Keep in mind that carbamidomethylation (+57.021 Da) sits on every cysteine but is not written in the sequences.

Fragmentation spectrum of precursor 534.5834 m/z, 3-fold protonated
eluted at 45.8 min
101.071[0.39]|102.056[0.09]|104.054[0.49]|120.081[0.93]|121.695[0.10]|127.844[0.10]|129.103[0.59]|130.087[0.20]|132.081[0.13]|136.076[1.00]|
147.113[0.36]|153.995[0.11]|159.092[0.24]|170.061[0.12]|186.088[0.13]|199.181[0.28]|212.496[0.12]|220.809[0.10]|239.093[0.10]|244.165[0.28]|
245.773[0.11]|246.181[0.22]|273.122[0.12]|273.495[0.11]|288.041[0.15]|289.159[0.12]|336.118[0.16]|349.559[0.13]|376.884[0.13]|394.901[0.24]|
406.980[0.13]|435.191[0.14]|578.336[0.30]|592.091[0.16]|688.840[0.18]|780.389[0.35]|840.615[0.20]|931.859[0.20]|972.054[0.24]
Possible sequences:
1. VGYDQQMSDFGQVK [90%]
Formula: C69H104N18O24S
Theoretical neutral mass: 1600.7192 Da
Mass error: +5.7 ppm
Intensity explained: 54%
Bond coverage: 4 of 13
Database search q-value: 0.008
Source protein: Benzoyl-CoA reductase, subunit C (HMPREF9195_01437, A0AA87NRR8)
Precursor neutral mass: 1600.728 Da
Peak assignments:
101.071[0.39] immonium Q|102.056[0.09] unknown|104.054[0.49] immonium M|120.081[0.93] immonium F|121.695[0.10] unknown|127.844[0.10] unknown|129.103[0.59] a2|130.087[0.20] y1-17|132.081[0.13] unknown|136.076[1.00] immonium Y|
147.113[0.36] y1|153.995[0.11] unknown|159.092[0.24] unknown|170.061[0.12] unknown|186.088[0.13] internal GQ|199.181[0.28] unknown|212.496[0.12] unknown|220.809[0.10] unknown|239.093[0.10] unknown|244.165[0.28] unknown|
245.773[0.11] unknown|246.181[0.22] y2|273.122[0.12] unknown|273.495[0.11] unknown|288.041[0.15] unknown|289.159[0.12] unknown|336.118[0.16] internal GYD|349.559[0.13] unknown|376.884[0.13] unknown|394.901[0.24] unknown|
406.980[0.13] unknown|435.191[0.14] b4|578.336[0.30] unknown|592.091[0.16] unknown|688.840[0.18] unknown|780.389[0.35] y7|840.615[0.20] unknown|931.859[0.20] unknown|972.054[0.24] unknown

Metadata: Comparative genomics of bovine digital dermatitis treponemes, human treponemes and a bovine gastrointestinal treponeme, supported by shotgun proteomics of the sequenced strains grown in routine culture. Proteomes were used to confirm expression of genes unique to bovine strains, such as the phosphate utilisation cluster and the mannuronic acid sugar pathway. Conditions of this sample: material: cell pellet. Proteolysis was carried out with trypsin. Instrument for these spectra: Q Exactive.